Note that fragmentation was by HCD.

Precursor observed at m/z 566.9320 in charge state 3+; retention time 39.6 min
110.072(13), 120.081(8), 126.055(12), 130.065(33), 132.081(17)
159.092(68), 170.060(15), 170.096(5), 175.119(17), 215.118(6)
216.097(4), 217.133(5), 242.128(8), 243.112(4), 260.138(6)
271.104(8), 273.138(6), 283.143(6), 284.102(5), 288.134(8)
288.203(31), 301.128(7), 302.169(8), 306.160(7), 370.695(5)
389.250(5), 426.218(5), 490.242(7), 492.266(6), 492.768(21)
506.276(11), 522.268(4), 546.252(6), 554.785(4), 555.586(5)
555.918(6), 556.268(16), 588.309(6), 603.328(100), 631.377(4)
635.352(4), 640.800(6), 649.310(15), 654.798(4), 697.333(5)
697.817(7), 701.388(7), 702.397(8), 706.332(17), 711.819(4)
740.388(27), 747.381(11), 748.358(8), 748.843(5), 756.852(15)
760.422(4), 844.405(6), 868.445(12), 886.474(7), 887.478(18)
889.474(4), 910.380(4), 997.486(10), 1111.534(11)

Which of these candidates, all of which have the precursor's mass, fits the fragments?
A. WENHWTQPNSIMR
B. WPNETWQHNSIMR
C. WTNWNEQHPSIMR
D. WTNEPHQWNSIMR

Chosen: C (WTNWNEQHPSIMR). Ion matches (b and y): 4 for A, 4 for B, 15 for C and 7 for D.

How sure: 0.99
Peak annotations:
110.072 Imm-H
159.092 Imm-W
175.119 y(1)
216.097 internal-TN
260.138 a(2)
288.134 b(2)
301.128 internal-NW
302.169 y(5)^2
306.160 y(2)
370.695 y(6)^2
426.218 y(7)-NH3^2
490.242 y(8)-H2O^2
506.276 y(4)
556.268 y(9)^2
603.328 y(5)
640.800 y(10)-NH3^2
649.310 y(10)^2
697.333 y(11)-H2O^2
697.817 y(11)-NH3^2
706.332 y(11)^2
740.388 y(6)
756.852 y(12)^2
868.445 y(7)
997.486 y(8)
1111.534 y(9)